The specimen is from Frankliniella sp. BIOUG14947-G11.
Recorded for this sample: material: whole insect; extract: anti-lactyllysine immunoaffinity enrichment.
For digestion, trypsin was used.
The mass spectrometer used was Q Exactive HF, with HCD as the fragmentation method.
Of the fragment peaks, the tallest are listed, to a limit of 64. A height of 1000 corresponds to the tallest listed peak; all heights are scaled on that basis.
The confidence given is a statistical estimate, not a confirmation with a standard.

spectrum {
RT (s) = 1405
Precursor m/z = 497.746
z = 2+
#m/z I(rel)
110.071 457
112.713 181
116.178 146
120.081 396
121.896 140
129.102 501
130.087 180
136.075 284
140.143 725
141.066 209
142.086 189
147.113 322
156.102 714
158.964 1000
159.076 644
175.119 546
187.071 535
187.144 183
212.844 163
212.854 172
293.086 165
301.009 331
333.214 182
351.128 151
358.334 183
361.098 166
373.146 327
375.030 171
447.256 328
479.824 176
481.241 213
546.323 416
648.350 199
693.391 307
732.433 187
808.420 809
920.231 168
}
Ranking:
1. GEDFVNK(cm)K: 0.75
Precursor neutral mass: 993.477 Da
Fragment assignments: {"147.11": "y(1)", "333.21": "y(2)", "447.26": "y(3)", "546.32": "y(4)", "693.39": "y(5)", "808.42": "y(6)", "187.07": "b(2)", "129.10": "y(1)-H2O", "130.09": "y(1)-NH3", "159.08": "a(2)", "120.08": "F immonium"}